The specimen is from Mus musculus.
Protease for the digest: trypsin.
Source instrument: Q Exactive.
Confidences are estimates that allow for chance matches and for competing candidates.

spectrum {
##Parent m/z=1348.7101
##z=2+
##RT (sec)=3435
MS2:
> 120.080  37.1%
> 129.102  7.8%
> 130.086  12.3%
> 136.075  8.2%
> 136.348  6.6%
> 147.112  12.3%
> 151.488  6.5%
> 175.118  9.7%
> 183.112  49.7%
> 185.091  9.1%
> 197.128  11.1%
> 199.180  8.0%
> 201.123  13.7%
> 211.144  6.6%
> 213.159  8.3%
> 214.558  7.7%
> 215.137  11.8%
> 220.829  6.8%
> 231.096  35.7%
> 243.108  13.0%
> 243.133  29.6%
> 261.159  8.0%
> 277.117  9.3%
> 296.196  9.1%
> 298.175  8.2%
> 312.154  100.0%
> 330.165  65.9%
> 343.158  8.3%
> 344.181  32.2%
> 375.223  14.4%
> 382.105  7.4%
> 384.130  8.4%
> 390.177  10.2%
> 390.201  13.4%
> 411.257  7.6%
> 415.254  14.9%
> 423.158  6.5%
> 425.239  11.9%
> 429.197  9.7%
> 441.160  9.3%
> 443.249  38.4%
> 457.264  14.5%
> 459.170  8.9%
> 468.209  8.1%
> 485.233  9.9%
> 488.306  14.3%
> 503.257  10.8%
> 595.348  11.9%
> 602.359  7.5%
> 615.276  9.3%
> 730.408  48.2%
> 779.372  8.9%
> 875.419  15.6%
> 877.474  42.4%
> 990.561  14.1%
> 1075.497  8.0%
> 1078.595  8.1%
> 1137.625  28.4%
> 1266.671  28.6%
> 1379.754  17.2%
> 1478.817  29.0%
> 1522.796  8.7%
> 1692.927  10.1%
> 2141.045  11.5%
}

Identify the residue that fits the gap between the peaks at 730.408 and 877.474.
The spacing comes out at 147.066. That corresponds to phenylalanine (F), residue mass 147.068.

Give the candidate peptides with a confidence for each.
1. VTEILGFEDDVVIEFIFNQLEVK [99%]

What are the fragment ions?
F immonium (120.080), y1-H2O (129.102), y1-NH3 (130.086), y1 (147.112), b2-H2O (183.112), b2 (201.123), int(VI) (213.159), int(EI-CO) (215.137), int(TE) (231.096), int(NQ) (243.108), int(EI) (243.133), int(FI) (261.159), int(FE) (277.117), b3-H2O (312.154), b3 (330.165), int(TEI) (344.181), y3 (375.223), int(FNQ) (390.177), int(IEF) (390.201), a4 (415.254), b4-H2O (425.239), int(DDVV) (429.197), b4 (443.249), int(TEIL) (457.264), int(EDDV) (459.170), int(NQLE) (485.233), y4 (488.306), int(IFNQ) (503.257), b6-H2O (595.348), y6 (730.408), y7 (877.474), y8 (990.561), y9 (1137.625), y10 (1266.671), y11 (1379.754), y12 (1478.817), y14 (1692.927)